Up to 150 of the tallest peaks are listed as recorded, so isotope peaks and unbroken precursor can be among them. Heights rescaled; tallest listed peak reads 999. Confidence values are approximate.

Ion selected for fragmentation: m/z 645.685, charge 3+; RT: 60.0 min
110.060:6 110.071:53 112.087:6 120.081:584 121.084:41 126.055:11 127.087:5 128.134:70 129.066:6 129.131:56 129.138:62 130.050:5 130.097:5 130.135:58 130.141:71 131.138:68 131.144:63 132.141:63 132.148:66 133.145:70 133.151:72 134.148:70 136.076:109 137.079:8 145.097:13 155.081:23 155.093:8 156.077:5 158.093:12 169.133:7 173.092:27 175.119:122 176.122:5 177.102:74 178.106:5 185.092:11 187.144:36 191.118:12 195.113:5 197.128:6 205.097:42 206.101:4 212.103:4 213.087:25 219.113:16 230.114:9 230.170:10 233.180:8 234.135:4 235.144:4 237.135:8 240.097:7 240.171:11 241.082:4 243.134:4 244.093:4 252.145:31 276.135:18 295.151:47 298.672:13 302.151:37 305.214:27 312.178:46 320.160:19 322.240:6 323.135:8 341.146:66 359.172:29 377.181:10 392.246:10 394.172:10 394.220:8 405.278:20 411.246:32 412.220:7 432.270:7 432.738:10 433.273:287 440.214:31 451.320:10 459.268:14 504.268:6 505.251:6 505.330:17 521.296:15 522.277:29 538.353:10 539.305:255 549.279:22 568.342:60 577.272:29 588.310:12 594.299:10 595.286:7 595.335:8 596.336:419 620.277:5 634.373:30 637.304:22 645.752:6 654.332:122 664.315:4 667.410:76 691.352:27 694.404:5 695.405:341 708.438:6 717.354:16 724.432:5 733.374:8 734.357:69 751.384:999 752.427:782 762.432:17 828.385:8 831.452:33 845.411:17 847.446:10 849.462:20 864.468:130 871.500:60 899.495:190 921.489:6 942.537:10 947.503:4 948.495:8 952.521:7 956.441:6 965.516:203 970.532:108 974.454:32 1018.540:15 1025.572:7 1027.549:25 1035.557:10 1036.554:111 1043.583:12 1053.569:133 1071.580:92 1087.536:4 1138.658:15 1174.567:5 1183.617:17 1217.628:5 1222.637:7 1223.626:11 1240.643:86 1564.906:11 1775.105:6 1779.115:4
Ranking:
1) (tmtpro)-QYVGFATLPN(deam)QVHR	99%
Calculated mass: 1934.0335 Da; Share of listed intensity explained: 90%; Backbone bonds with an ion: 13 of 13; Precursor neutral mass: 1934.033 Da; Order not fixed by the main ion series: none
Peak labels: 175.119: y1; 312.178: y2; 411.246: y3; 539.305: y4; 654.332: y5; 751.384: y6; 864.468: y7; 432.738: y7++; 965.516: y8; 1036.554: y9; 1183.617: y10; 1240.643: y11; 433.273: b1; 596.336: b2; 695.405: b3; 752.427: b4; 899.495: b5; 970.532: b6; 1071.580: b7; 158.093: y1-NH3; 295.151: y2-NH3; 394.220: y3-NH3; 521.296: y4-H2O; 522.277: y4-NH3; 637.304: y5-NH3; 734.357: y6-NH3; 847.446: y7-NH3; 947.503: y8-H2O; 948.495: y8-NH3; 1018.540: y9-H2O; 1222.637: y11-H2O; 1223.626: y11-NH3; 952.521: b6-H2O; 1053.569: b7-H2O; 405.278: a1; 568.342: a2; 667.410: a3; 724.432: a4; 871.500: a5; 942.537: a6; 1043.583: a7; 145.097: int(AT-CO); 155.081: int(AT-H2O); 173.092: int(AT); 177.102: int(GF-CO); 185.092: int(PN(deam)-CO); 191.118: int(FA-CO); 205.097: int(GF); 213.087: int(PN(deam)); 219.113: int(FA); 237.135: int(VH); 244.093: int(N(deam)Q); 276.135: int(GFA); 320.160: int(YVG); 341.146: int(PN(deam)Q); 377.181: int(GFAT); 440.214: int(PN(deam)QV); 577.272: int(PN(deam)QVH); 110.071: immonium H; 112.087: immonium R-NH3; 120.081: immonium F; 136.076: immonium Y; 305.214: cleaved tag; 128.134: reporter; 129.131: reporter; 129.138: reporter; 130.135: reporter; 130.141: reporter; 131.138: reporter; 131.144: reporter; 132.141: reporter; 132.148: reporter; 133.145: reporter; 133.151: reporter; 134.148: reporter; 121.084: immonium F M+1; 137.079: immonium Y M+1; 176.122: y1 M+1; 178.106: int(GF-CO) M+1; 206.101: int(GF) M+1

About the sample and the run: The sample material stems from Rattus norvegicus. Recorded for this sample: material: hippocampus; time: aged (70 weeks old at start); tmt mix: ethanol gavage and water gavage rats; fraction: 6. Digestion was done with trypsin. Spectrometer: Q Exactive HF.